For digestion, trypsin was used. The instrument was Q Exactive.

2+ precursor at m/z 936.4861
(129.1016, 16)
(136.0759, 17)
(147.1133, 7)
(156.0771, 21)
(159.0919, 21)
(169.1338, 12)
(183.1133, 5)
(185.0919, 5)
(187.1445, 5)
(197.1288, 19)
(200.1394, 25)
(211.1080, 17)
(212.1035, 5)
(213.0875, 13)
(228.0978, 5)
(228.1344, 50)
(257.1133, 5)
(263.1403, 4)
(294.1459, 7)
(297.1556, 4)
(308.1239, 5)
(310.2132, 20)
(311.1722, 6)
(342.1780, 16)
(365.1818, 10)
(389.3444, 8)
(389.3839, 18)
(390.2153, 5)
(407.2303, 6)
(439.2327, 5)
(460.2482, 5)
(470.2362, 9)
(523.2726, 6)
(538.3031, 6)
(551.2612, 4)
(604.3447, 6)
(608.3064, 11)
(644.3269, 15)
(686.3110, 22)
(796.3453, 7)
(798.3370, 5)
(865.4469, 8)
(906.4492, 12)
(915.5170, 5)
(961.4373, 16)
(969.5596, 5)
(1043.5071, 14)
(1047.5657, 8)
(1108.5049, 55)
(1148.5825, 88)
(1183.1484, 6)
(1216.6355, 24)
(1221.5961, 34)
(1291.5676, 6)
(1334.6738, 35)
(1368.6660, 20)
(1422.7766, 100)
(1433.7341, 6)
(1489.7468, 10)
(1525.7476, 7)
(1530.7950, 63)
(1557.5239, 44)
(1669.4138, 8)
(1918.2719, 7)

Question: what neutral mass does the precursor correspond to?
Applying (m/z − 1.00728) × 2 yields 1870.958 Da.

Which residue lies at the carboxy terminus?
Residue: histidine (H).

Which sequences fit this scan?
NLNPVILFFQSEGEKH
Reliability: 0.99
Not ruled out: n/a

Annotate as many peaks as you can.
[(156.0771, "y1"), (470.2362, "y4"), (686.3110, "y6"), (961.4373, "y8"), (1108.5049, "y9"), (1221.5961, "y10"), (1334.6738, "y11"), (1433.7341, "y12"), (1530.7950, "y13"), (228.1344, "b2"), (342.1780, "b3"), (439.2327, "b4"), (538.3031, "b5"), (211.1080, "b2-NH3"), (200.1394, "a2"), (310.2132, "int PVI"), (311.1722, "int NPV")]